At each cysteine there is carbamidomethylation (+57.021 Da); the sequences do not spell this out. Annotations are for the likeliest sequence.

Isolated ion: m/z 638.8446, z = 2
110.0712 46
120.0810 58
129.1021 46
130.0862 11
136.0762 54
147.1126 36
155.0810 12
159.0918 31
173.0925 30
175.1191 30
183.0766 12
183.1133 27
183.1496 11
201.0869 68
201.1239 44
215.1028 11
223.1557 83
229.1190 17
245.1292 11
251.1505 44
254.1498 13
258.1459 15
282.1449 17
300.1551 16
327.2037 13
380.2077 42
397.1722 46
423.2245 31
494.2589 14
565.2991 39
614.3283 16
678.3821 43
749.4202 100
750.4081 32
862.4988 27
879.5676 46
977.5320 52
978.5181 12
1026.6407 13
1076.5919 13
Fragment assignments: y7+ at 749.42, b2+ at 201.09, imm F at 120.08, y9+ at 977.53, b4-H2O+ at 397.17, y1-H2O+ at 129.10, internal-DI-CO at 201.12, y6+ at 678.38, y5+ at 565.30, y1+ at 147.11, y3+ at 423.22, a2+ at 173.09, y8+ at 862.50, internal-DI at 229.12, b3-H2O+ at 282.14, b3+ at 300.16, y2-H2O+ at 258.15, y4+ at 494.26, y10+ at 1076.59, internal-AIAA at 327.20, b2-H2O+ at 183.08, y1-NH3+ at 130.09, internal-VD at 215.10
Likeliest peptide: EAVDIAIAAFEK, almost certain
Modifications: none | Calculated monoisotopic mass: 1275.6711 Da | Matched intensity: 59% | Backbone bonds with an ion: 9 of 11 | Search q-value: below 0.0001

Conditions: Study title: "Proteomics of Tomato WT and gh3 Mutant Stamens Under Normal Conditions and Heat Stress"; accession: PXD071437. Derived from Solanum lycopersicum. Cleavage enzyme: trypsin. What were the spectra measured on? Q Exactive.